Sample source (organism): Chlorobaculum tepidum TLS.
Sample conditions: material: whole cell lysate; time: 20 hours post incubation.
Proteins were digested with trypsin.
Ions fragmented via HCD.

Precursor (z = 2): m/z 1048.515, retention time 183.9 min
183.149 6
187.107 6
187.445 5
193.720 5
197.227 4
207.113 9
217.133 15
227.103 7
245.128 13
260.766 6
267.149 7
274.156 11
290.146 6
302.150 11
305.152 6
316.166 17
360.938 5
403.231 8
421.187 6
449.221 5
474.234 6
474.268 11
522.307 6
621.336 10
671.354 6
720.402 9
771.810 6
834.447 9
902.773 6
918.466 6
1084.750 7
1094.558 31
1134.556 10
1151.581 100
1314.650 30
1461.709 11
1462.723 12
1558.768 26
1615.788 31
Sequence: VSFFGPFYGPYNVFALDR [high]
PTMs: none | Calculated mass: 2095.0203 Da | Share of listed intensity explained: 77% | From protein: Outer membrane lipoprotein Blc (blc, Q8KBG4)
Annotation:
187.107,b2
217.133,internal PF-CO
245.128,internal PF
290.146,y2
302.150,internal FGP
316.166,b3-H2O
403.231,y3
449.221,internal FFGP
474.234,internal PYNV
474.268,y4
621.336,y5
720.402,y6
834.447,y7
1094.558,y9
1134.556,y10-NH3
1151.581,y10
1314.650,y11
1461.709,y12
1462.723,y12 13C
1558.768,y13
1615.788,y14